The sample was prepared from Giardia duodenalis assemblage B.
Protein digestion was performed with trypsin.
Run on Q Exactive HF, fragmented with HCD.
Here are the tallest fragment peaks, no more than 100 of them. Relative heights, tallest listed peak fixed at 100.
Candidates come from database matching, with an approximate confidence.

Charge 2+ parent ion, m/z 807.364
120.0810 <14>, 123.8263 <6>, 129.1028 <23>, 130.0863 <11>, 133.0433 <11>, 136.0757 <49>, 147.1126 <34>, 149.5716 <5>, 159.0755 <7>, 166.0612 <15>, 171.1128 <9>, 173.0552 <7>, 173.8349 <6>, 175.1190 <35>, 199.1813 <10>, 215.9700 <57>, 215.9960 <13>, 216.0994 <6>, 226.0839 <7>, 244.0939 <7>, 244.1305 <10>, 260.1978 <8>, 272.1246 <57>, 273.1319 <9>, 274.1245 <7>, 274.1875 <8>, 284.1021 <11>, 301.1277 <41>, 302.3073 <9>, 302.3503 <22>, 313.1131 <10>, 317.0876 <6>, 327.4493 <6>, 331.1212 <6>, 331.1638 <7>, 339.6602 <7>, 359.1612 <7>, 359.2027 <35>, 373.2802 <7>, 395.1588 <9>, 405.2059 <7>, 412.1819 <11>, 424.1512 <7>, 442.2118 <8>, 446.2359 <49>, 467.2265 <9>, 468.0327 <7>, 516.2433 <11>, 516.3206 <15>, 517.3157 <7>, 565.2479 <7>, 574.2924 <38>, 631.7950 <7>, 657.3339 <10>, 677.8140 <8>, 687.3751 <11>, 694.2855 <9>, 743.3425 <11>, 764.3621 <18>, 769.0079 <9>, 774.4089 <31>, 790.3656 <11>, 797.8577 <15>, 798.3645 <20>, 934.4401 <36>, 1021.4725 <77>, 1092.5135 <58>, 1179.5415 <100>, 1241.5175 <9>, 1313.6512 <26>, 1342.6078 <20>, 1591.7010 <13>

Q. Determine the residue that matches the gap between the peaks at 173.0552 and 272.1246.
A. The separation is 99.0694, consistent with valine (V) at residue mass 99.0684.

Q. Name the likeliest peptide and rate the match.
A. GDVYSASC[Carbamidomethyl]SIQSPSR
P(correct): 0.99

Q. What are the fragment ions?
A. {"175.1190": "y1 +R", "359.2027": "y3 +PS", "446.2359": "y4 +S", "574.2924": "y5 +Q", "687.3751": "y6 +I", "774.4089": "y7 +S", "934.4401": "y8 +C[Carbamidomethyl]", "1021.4725": "y9 +S", "1092.5135": "y10 +A", "1179.5415": "y11 +S", "1342.6078": "y12 +Y", "173.0552": "b2 +GD", "272.1246": "b3 +V", "244.1305": "a3", "798.3645": "prec-H2O²⁺", "159.0755": "internal-SA", "216.0994": "internal-QS", "133.0433": "Imm-C(cam)", "136.0757": "Imm-Y"}

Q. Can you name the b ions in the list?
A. b2 and b3.